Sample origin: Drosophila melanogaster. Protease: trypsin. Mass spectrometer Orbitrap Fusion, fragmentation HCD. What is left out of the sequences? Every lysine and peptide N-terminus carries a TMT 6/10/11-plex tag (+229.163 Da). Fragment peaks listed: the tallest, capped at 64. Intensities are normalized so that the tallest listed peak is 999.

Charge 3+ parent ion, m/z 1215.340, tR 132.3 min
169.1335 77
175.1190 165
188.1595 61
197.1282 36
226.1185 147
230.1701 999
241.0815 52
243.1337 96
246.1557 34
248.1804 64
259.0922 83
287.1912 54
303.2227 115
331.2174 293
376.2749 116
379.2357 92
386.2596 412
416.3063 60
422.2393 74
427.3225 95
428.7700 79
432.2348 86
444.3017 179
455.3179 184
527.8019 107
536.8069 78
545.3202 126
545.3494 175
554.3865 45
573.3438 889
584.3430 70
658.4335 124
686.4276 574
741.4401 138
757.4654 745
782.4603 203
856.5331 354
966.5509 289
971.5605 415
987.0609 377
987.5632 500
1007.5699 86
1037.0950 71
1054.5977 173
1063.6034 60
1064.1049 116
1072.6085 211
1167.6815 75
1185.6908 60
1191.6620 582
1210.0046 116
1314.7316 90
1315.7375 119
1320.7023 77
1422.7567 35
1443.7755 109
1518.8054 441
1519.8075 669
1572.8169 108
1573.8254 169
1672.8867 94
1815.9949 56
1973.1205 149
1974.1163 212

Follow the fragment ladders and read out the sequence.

With m/z 1215.340 and charge 3+, the precursor has a neutral mass of 3642.998 Da.

y ions, from the C-terminus, starting at water plus a proton (19.018):
y1 175.1190: +156.1012 = R
y2 246.1557: +71.0367 = A
y3 432.2348: +186.0791 = W
y4 545.3202: +113.0854 = L/I
y6 741.4401: +196.1199 = possibly P + V
y8 966.5509: +225.1108 = possibly P + Q
y10 1191.6620: +225.1111 = possibly P + Q
y11 1320.7023: +129.0403 = E
y13 1518.8054: +198.1031 = possibly P + T
y15 1973.1205: +454.3151 = possibly K(+229.16) + P
What is left from the last y ion to MH+: 1670.88 = a gap that this step does not resolve

b ions: N-terminus first, starting mass one proton (1.007):
b1 331.2174: +330.2101 = T with the terminal +229.16
b2 444.3017: +113.0843 = L/I
b3 573.3438: +129.0421 = E
b4 686.4276: +113.0838 = L/I
b5 757.4654: +71.0378 = A
b6 856.5331: +99.0677 = V
b7 971.5605: +115.0274 = D
b8 1072.6085: +101.0480 = T
b9 1185.6908: +113.0823 = L/I
b10 1314.7316: +129.0408 = E
b11 1443.7755: +129.0439 = E
b12 1572.8169: +129.0414 = E

The complement of y 1973.1205 lies 99.08 from b 1572.8169: V

The steps fix TLELAVDTLEEEV<454.3151><198.1031>E<225.1111><225.1108><196.1199>LWAR, where a mass stands for residues that they leave open. Any L could be I.

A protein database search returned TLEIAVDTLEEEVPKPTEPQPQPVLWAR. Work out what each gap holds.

PK(tmt) weighs 454.311, for the gap of 454.3151.
PT weighs 198.100, for the gap of 198.1031.
PQ weighs 225.111, for the gap of 225.1111.
PQ weighs 225.111, for the gap of 225.1108.
PV weighs 196.121, for the gap of 196.1199.
Total: 3642.991 Da calculated, 3642.998 Da from the precursor.

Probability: 0.99
Annotated peaks:
y1 175.1190
y2 246.1557
y3 432.2348
y4 545.3202
y6 741.4401
y8 966.5509
y10 1191.6620
y11 1320.7023
y13 1518.8054
y15 1973.1205
y15²⁺ 987.0609
b1 331.2174
b2 444.3017
b3 573.3438
b4 686.4276
b5 757.4654
b6 856.5331
b7 971.5605
b8 1072.6085
b9 1185.6908
b10 1314.7316
b11 1443.7755
b12 1572.8169
b15²⁺ 1063.6034
b8-H2O 1054.5977
b9-H2O 1167.6815
a1 303.2227
a2 416.3063
a3 545.3494
a4 658.4335
int VP-CO 169.1335
int VP 197.1282
int PQ 226.1185
int EE-H2O 241.0815
int LE 243.1337
int EE 259.0922
int PQPV 422.2393
int PK-CO 427.3225
int PK 455.3179
int VPK 554.3865
int PKPTE 782.4603
whole tag 230.1701
y15²⁺ M+1 987.5632
b15²⁺ M+1 1064.1049
b10 M+1 1315.7375
y13 M+1 1519.8075
b12 M+1 1573.8254
y15 M+1 1974.1163